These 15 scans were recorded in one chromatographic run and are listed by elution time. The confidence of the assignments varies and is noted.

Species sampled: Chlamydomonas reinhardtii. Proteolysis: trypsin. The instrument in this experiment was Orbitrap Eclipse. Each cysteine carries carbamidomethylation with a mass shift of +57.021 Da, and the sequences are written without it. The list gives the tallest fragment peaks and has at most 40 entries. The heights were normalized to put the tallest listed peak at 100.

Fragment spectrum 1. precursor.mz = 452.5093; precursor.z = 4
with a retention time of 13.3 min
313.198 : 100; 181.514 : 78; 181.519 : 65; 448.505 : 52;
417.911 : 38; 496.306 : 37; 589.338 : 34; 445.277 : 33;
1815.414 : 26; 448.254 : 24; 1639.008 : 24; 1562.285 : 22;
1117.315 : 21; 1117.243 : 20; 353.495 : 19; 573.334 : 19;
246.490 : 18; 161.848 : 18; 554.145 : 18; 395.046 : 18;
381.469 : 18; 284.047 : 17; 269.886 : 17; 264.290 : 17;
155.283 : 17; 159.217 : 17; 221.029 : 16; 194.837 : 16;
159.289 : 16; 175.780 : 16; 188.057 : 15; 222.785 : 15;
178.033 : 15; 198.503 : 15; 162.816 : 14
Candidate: RGVPVKKPEDAGQAQVK (strong)
Peaks accounted for: 445.277 is y_4, 573.334 is y_5, 313.198 is b_3, 496.306 is b_9(2+), 589.338 is b_11(2+), 448.254 is prec-NH3(4+), 448.505 is prec-NH3(4+) 13C

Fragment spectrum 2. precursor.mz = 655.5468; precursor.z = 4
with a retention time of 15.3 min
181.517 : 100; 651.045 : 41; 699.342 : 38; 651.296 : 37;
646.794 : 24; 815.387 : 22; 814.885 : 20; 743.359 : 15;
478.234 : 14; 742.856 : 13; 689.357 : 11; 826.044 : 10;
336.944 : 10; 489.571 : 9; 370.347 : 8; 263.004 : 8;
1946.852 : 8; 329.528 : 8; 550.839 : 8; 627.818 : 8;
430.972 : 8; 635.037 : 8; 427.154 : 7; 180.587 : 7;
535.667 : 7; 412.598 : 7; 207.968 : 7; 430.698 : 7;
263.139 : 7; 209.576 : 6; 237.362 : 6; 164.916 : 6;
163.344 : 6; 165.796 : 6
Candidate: GSSSKEPCGTGSSSGGAGLHEGVEGTAR (weak)
Peaks accounted for: 689.357 is y_7, 478.234 is y_9(2+), 699.342 is y_15(2+), 742.856 is y_16(2+), 814.885 is y_18(2+), 1946.852 is y_21, 651.045 is prec-H2O(4+), 651.296 is prec-NH3(4+), 743.359 is y_16(2+) 13C, 815.387 is y_18(2+) 13C

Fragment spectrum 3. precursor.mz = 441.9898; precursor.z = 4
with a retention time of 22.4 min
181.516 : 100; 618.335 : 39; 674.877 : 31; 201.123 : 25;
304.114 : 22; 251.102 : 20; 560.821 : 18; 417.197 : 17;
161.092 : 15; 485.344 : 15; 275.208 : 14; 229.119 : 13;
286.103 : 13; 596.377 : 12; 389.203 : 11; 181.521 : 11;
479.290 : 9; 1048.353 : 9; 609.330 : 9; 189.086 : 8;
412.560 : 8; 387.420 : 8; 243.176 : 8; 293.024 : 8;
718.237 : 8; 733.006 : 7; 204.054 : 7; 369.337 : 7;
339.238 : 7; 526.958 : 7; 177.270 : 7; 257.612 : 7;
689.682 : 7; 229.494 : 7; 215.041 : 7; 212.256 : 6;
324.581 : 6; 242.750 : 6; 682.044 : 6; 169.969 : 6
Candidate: TSDLIDYDTKQPIKK (very strong)
Peaks accounted for: 275.208 is y_2, 485.344 is y_4, 243.176 is y_4(2+), 479.290 is y_8(2+), 560.821 is y_9(2+), 618.335 is y_10(2+), 412.560 is y_10(3+), 674.877 is y_11(2+), 189.086 is b_2, 304.114 is b_3, 417.197 is b_4, 596.377 is y_5-NH3, 609.330 is y_10-H2O(2+), 286.103 is b_3-H2O, 161.092 is a_2, 389.203 is a_4, 201.123 is internal DL-CO, 229.119 is internal DL, 339.238 is internal PIK

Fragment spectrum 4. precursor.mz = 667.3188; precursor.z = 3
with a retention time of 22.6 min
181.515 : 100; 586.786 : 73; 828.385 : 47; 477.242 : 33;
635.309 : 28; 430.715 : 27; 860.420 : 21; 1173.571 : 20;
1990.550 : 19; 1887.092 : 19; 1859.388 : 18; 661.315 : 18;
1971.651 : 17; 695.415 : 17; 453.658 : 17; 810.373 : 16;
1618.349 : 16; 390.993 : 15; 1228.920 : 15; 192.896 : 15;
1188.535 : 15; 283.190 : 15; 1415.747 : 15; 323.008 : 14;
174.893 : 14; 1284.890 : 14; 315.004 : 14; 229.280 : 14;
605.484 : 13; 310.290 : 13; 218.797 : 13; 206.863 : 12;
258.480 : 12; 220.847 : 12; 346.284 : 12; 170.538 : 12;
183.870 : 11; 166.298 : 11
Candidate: SAGGGAAADGLPASGPQSASGASR (weak)
Peaks accounted for: 477.242 is y_5, 635.309 is y_7, 860.420 is y_9, 430.715 is y_9(2+), 586.786 is y_13(2+), 828.385 is b_11, 810.373 is b_11-H2O, 661.315 is prec-H2O(3+)

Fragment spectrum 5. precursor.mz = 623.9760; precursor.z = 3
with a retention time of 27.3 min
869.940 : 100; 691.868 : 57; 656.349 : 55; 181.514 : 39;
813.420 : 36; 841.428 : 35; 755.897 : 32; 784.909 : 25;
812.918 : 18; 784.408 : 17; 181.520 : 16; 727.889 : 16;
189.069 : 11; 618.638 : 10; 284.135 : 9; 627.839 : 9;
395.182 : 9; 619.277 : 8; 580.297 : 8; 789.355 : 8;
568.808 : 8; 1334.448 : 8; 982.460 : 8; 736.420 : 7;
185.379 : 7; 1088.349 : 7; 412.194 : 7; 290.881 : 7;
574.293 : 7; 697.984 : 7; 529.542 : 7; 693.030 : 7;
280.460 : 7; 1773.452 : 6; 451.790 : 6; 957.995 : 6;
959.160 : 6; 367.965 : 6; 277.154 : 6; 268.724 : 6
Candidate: MGGGGGAAGGGIFGSPGGPPRR (strong)
Peaks accounted for: 736.420 is y_7, 627.839 is y_13(2+), 656.349 is y_14(2+), 691.868 is y_15(2+), 755.897 is y_17(2+), 784.408 is y_18(2+), 812.918 is y_19(2+), 841.428 is y_20(2+), 869.940 is y_21(2+), 580.297 is y_21(3+), 189.069 is b_2, 784.909 is y_18(2+) 13C

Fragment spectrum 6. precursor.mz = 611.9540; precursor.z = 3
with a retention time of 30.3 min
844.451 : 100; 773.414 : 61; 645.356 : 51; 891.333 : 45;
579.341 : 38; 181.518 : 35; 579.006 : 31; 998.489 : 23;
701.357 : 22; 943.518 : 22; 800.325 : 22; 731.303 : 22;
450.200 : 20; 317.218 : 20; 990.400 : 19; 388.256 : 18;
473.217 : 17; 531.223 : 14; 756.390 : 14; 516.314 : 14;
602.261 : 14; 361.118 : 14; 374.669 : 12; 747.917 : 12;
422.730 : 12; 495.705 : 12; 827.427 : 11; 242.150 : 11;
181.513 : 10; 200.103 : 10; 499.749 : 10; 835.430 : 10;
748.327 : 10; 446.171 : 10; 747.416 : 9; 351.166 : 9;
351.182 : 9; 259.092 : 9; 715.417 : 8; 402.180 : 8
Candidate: LQCAEECVAQEQAGLK (very strong)
Peaks accounted for: 317.218 is y_3, 388.256 is y_4, 516.314 is y_5, 645.356 is y_6, 773.414 is y_7, 844.451 is y_8, 422.730 is y_8(2+), 943.518 is y_9, 242.150 is b_2, 402.180 is b_3, 473.217 is b_4, 602.261 is b_5, 731.303 is b_6, 891.333 is b_7, 990.400 is b_8, 756.390 is y_7-NH3, 827.427 is y_8-NH3, 200.103 is internal AQ, 259.092 is internal EE, 361.118 is internal CAE

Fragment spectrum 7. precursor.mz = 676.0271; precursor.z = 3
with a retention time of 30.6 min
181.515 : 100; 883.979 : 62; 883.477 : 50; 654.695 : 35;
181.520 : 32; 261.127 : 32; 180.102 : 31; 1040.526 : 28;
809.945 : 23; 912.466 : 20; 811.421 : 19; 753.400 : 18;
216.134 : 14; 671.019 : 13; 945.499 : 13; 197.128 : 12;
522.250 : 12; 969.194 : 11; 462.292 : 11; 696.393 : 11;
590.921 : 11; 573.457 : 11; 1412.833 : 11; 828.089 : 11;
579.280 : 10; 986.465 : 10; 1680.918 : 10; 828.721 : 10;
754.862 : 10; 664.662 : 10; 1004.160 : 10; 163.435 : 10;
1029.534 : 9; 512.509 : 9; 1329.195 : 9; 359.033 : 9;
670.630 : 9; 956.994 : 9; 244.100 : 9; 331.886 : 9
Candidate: LM[Oxidation]FLSKPEKGNGPYTISK (weak)
Peaks accounted for: 753.400 is y_14(2+), 809.945 is y_15(2+), 883.477 is y_16(2+), 956.994 is y_17(2+), 261.127 is b_2, 216.134 is y_2-H2O, 197.128 is b_2-CH4SO, 654.695 is prec-CH4SO(3+), 883.979 is y_16(2+) 13C
Another precursor seems to contribute: KQQEWGTQGATDAYLTTK/3 at m/z 676.00, with 462.292 is y_4, 696.393 is y_6, 811.421 is y_7, 912.466 is y_8, 986.465 is b_8, 1040.526 is y_10

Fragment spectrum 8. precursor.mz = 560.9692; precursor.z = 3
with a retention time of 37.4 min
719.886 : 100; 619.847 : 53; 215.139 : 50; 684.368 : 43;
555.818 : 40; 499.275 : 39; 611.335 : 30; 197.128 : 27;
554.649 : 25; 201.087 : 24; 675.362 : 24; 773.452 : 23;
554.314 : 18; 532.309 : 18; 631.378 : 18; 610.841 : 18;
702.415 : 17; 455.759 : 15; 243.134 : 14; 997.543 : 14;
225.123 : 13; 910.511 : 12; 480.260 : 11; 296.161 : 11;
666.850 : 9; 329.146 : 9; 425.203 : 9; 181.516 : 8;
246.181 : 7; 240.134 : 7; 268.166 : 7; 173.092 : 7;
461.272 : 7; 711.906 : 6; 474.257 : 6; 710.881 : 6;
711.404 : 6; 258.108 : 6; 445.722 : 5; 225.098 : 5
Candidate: ELAEQLSHAAVANSIK (very strong)
Peaks accounted for: 461.272 is y_4, 532.309 is y_5, 631.378 is y_6, 702.415 is y_7, 773.452 is y_8, 910.511 is y_9, 455.759 is y_9(2+), 997.543 is y_10, 499.275 is y_10(2+), 555.818 is y_11(2+), 619.847 is y_12(2+), 719.886 is y_14(2+), 480.260 is y_14(3+), 243.134 is b_2, 610.841 is y_12-H2O(2+), 611.335 is y_12-NH3(2+), 675.362 is y_13-H2O(2+), 710.881 is y_14-H2O(2+), 225.123 is b_2-H2O, 296.161 is b_3-H2O, 425.203 is b_4-H2O, 445.722 is b_8-H2O(2+), 215.139 is a_2, 173.092 is internal AE-CO, 201.087 is internal AE, 225.098 is internal SH, 258.108 is internal EQ, 329.146 is internal AEQ

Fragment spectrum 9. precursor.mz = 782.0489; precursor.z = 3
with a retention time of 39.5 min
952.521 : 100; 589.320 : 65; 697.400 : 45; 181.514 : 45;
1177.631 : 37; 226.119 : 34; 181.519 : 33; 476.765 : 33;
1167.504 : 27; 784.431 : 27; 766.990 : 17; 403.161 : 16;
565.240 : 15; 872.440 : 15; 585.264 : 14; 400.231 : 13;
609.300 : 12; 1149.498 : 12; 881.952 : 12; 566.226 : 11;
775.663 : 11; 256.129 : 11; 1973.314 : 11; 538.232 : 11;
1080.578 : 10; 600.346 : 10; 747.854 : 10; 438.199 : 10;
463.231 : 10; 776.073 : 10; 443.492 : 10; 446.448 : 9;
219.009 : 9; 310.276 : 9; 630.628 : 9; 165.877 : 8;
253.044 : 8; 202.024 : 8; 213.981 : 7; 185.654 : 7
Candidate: QQYYPSAGGAGSPQPASPLSPAGR (strong)
Peaks accounted for: 400.231 is y_4, 600.346 is y_6, 697.400 is y_7, 784.431 is y_8, 952.521 is y_10, 476.765 is y_10(2+), 1080.578 is y_11, 1177.631 is y_12, 589.320 is y_12(2+), 1167.504 is b_12, 872.440 is y_20-H2O(2+), 403.161 is b_3-NH3, 565.240 is b_4-H2O, 566.226 is b_4-NH3, 1149.498 is b_12-H2O, 226.119 is internal PQ, 256.129 is internal PSA

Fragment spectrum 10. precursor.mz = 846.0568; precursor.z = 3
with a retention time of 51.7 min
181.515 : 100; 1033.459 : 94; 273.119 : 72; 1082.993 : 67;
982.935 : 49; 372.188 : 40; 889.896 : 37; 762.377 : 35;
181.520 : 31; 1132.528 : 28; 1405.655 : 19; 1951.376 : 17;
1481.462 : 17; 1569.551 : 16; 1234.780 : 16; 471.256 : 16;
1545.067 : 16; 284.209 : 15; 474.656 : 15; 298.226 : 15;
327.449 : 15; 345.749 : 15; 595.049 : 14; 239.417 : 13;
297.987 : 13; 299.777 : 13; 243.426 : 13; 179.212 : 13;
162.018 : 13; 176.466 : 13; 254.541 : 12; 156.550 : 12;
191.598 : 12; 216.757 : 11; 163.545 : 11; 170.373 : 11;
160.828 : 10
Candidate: SGQVVTWVCDPMHGNTETVSGFK (strong)
Peaks accounted for: 889.896 is y_16(2+), 982.935 is y_17(2+), 1033.459 is y_18(2+), 1082.993 is y_19(2+), 273.119 is b_3, 372.188 is b_4, 471.256 is b_5

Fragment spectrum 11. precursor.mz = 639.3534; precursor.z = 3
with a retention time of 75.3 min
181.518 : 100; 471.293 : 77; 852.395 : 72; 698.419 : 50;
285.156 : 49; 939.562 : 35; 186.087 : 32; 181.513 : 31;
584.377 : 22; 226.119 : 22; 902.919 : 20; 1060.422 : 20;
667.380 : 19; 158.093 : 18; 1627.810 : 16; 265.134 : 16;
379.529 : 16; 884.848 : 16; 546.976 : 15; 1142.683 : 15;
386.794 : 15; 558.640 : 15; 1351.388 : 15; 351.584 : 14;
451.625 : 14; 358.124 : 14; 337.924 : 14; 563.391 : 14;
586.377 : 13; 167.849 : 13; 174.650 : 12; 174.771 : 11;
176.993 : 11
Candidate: NAVLSSLYEQLNLPQVK (strong)
Peaks accounted for: 471.293 is y_4, 584.377 is y_5, 698.419 is y_6, 939.562 is y_8, 186.087 is b_2, 285.156 is b_3, 667.380 is b_7-H2O, 158.093 is a_2

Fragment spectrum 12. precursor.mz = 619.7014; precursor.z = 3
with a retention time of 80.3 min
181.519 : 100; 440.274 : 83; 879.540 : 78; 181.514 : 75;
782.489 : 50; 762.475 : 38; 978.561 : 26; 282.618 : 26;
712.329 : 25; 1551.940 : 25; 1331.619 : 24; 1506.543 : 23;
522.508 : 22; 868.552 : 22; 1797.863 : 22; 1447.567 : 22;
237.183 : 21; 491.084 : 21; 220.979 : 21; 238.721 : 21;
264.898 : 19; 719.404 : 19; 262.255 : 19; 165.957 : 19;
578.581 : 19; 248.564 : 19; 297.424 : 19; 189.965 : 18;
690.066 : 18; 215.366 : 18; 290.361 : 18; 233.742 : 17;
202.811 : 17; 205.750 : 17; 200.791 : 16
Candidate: WFPLHAILPPVNAILR (weak)
Peaks accounted for: 782.489 is y_7, 879.540 is y_8, 440.274 is y_8(2+), 762.475 is y_14(2+), 978.561 is b_8

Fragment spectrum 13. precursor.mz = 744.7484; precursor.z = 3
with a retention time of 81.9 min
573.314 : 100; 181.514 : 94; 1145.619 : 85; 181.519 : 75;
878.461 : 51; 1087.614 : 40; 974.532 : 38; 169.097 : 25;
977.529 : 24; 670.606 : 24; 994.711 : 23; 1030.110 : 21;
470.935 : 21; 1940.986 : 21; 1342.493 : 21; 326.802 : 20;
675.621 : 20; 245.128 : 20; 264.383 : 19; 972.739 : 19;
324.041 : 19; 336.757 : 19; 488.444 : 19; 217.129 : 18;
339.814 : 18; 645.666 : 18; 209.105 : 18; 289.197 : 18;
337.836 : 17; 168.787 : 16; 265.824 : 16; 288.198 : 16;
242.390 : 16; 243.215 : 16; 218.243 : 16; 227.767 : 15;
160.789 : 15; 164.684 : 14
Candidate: IKPFIPDYIPAVGGIDEFIK (weak)
Peaks accounted for: 878.461 is y_8, 977.529 is y_9, 1145.619 is y_11, 573.314 is y_11(2+), 974.532 is b_8, 1087.614 is b_9

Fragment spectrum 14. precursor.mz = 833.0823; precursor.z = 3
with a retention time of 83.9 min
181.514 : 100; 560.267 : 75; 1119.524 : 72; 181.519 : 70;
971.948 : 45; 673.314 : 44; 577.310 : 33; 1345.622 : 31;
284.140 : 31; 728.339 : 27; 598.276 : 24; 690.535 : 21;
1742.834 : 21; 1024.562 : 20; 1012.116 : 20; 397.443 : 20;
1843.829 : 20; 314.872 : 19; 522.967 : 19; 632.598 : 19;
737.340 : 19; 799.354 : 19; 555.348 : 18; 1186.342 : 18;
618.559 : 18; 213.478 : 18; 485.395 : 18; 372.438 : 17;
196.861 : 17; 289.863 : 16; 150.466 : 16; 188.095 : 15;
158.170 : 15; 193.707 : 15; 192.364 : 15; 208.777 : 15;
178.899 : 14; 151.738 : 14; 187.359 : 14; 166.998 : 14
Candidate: LLTNLPWWQPEPDGCLPYAAR (strong)
Peaks accounted for: 577.310 is y_5, 1119.524 is y_10, 560.267 is y_10(2+), 1345.622 is y_12, 673.314 is y_12(2+), 737.340 is y_13(2+), 971.948 is y_16(2+), 555.348 is b_5, 1024.562 is b_8, 728.339 is y_13-H2O(2+), 598.276 is internal PWWQ

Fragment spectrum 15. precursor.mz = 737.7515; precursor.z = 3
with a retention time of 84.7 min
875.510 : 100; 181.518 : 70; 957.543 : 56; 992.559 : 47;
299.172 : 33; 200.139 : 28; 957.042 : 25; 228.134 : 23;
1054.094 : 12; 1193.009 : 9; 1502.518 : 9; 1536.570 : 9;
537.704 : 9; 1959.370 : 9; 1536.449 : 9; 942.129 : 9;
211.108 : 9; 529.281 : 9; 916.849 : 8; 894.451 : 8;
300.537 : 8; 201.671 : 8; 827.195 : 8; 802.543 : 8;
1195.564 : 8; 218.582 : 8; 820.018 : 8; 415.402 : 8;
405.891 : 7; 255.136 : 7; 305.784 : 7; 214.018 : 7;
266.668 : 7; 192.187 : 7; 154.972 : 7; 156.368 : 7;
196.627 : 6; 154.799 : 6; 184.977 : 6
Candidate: NLAYPSLRPLGSWLGNLLAR (weak)
Peaks accounted for: 875.510 is y_16(2+), 957.042 is y_17(2+), 992.559 is y_18(2+), 228.134 is b_2, 299.172 is b_3, 211.108 is b_2-NH3, 200.139 is a_2, 957.543 is y_17(2+) 13C